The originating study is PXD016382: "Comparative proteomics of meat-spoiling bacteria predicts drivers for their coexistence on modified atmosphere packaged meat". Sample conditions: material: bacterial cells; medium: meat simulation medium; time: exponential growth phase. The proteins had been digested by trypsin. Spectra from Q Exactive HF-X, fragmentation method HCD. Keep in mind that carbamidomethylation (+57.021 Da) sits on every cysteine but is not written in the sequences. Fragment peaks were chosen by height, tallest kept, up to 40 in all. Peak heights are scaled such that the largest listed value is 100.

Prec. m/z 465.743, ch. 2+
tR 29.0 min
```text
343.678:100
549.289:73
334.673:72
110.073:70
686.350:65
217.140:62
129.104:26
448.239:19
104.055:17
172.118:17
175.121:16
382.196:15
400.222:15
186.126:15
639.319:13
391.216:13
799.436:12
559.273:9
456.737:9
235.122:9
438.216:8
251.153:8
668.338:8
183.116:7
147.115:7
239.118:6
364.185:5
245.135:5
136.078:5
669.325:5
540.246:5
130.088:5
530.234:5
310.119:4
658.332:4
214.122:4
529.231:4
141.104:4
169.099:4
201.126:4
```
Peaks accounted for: y_1 (175.121), y_3 (448.239), y_4 (549.289), y_5 (686.350), y_5++ (343.678), y_6 (799.436), y_6++ (400.222), b_2 (245.135), b_3 (382.196), y_5-H2O (668.338), y_5-NH3 (669.325), y_5-H2O++ (334.673), y_6-H2O++ (391.216), b_3-H2O (364.185), a_2 (217.140), precursor-H2O++ (456.737), int(HT) (239.118), int(LH) (251.153), M immonium (104.055), H immonium (110.073)
Peptide call: MLHTCIR, almost certain, 99%
Formula: C38H67N13O10S2
Calculated monoisotopic mass: 929.4575 Da
Share of listed intensity explained: 79%
Backbone bonds with an ion: 5 of 6
Neutral mass: 929.471 Da
Order not shown by the fragments: C5-I6